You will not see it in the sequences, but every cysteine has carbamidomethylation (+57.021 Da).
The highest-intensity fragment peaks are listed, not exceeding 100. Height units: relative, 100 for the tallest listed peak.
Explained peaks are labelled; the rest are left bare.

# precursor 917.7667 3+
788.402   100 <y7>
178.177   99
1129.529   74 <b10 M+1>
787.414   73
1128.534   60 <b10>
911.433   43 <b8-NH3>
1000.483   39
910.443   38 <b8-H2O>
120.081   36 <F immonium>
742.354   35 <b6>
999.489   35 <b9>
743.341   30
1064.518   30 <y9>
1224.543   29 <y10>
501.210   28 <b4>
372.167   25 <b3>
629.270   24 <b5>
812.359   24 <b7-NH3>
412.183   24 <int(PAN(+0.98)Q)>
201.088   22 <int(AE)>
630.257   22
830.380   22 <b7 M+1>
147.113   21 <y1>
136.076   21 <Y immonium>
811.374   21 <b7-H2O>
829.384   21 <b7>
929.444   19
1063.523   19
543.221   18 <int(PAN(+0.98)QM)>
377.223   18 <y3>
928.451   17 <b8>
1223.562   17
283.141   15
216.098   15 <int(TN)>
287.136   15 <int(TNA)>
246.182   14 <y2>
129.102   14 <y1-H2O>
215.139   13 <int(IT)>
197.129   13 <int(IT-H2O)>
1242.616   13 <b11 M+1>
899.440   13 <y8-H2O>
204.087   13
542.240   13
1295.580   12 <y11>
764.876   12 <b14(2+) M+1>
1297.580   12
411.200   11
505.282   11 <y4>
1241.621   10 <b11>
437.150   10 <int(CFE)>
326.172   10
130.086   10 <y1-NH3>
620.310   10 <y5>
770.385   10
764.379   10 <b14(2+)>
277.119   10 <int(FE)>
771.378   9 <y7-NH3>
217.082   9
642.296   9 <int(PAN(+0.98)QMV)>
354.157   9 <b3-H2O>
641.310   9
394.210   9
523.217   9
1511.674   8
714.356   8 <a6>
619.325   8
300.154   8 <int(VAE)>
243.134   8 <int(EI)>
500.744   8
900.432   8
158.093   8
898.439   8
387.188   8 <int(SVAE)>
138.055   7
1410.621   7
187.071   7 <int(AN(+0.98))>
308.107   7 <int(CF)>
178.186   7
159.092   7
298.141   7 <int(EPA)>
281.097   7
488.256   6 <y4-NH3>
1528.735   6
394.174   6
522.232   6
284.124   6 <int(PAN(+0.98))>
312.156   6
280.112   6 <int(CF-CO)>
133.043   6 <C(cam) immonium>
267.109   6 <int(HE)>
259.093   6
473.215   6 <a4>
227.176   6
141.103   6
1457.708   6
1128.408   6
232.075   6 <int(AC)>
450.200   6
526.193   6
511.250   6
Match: AYHEQLSVAEITNACFEPAN(+0.98)QMVK (65%); alternatively AYHEQ(+0.98)LSVAEITNACFEPANQMVK (15%); alternatively AYHEQLSVAEITN(+0.98)ACFEPANQMVK (10%)
The doubt is over which residue is modified.

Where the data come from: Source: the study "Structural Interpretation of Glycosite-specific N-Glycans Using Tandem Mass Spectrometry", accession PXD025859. Digestion was done with trypsin. Spectra were acquired by HCD fragmentation; the instrument was Orbitrap Fusion Lumos.